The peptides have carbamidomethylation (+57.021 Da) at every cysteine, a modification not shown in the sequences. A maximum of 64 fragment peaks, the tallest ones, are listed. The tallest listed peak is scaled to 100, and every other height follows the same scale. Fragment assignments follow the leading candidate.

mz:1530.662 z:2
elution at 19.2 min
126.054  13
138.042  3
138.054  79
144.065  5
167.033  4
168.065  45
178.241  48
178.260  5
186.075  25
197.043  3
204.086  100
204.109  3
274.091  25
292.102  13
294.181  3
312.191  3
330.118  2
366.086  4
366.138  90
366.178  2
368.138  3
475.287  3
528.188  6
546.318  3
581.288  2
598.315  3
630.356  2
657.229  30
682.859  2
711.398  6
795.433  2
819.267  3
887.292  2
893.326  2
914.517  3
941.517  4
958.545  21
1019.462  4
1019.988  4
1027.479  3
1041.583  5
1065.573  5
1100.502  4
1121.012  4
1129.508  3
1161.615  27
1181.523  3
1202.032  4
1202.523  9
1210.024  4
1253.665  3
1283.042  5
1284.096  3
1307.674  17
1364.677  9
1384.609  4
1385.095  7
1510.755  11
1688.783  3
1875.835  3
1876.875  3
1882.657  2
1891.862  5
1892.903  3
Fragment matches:
y4	475.29
y5	546.32
b3	312.19
b6	598.32
b7	711.40
y6-17	630.36
b3-18	294.18
b6-17	581.29
b8-17	795.43
HexNAc fragment	138.05
HexNAc fragment	144.07
HexNAc-2H2O	168.07
HexNAc-H2O	186.08
HexNAc	204.09
HexHexNAc	366.14
Hex2HexNAc	528.19
Y2(2+)	682.86
Y0	958.55
Y1	1161.62
Y1+Fuc	1307.67
Y2+Fuc	1510.76
Possible peptides: {"TPLTANITK plus an N-glycan near 2102 Da; its composition is open": "90%"}

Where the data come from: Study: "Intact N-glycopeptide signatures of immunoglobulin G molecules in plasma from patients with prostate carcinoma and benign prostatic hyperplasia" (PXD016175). The material is from Homo sapiens. The digesting enzyme was trypsin. How were the spectra acquired? On Orbitrap Fusion Lumos, using HCD.